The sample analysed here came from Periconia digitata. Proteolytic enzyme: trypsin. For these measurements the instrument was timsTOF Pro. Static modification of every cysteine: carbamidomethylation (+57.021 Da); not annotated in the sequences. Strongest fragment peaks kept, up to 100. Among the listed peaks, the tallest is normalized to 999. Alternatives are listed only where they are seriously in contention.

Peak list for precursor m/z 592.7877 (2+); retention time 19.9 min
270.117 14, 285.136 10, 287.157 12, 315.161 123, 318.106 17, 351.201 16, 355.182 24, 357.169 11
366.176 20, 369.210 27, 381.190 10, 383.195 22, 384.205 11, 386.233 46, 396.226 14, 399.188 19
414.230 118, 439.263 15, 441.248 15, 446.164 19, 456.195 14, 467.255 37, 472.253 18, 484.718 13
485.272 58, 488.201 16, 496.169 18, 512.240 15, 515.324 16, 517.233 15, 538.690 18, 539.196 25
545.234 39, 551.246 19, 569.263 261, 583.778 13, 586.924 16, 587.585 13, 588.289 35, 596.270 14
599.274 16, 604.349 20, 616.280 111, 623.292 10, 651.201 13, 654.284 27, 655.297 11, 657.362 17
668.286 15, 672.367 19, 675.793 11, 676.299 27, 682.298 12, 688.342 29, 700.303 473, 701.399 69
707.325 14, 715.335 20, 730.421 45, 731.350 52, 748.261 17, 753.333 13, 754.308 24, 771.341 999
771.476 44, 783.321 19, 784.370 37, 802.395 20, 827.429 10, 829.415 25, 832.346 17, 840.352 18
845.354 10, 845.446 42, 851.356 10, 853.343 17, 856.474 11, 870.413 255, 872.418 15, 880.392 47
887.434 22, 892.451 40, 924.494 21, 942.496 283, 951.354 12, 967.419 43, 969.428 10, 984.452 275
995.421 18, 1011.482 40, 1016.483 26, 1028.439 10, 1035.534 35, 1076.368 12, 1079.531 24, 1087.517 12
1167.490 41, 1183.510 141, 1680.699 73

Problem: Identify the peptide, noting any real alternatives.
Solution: SLNVAMGEQVH
Confidence in the match: 99%
Competing matches: none close

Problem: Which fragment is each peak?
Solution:
- y5++, 285.136
- b3, 315.161
- y3-NH3, 366.176
- y3, 383.195
- b4-H2O, 396.226
- b4, 414.230
- internal MGEQ, 446.164
- b5-H2O, 467.255
- b5, 485.272
- y4, 512.240
- y5-H2O, 551.246
- y5, 569.263
- precursor-H2O++, 583.778
- b6-NH3, 599.274
- y6-H2O, 682.298
- y6, 700.303
- y7-H2O, 753.333
- y7-NH3, 754.308
- y7, 771.341
- b8-H2O, 784.370
- y8, 870.413
- y9-NH3, 967.419
- y9, 984.452
- b10-H2O, 1011.482
- y10-H2O, 1079.531

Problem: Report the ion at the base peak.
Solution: The peak at m/z 771.341 is the ion y7, which here means the last 7 residues (AMGEQVH), charge 1+.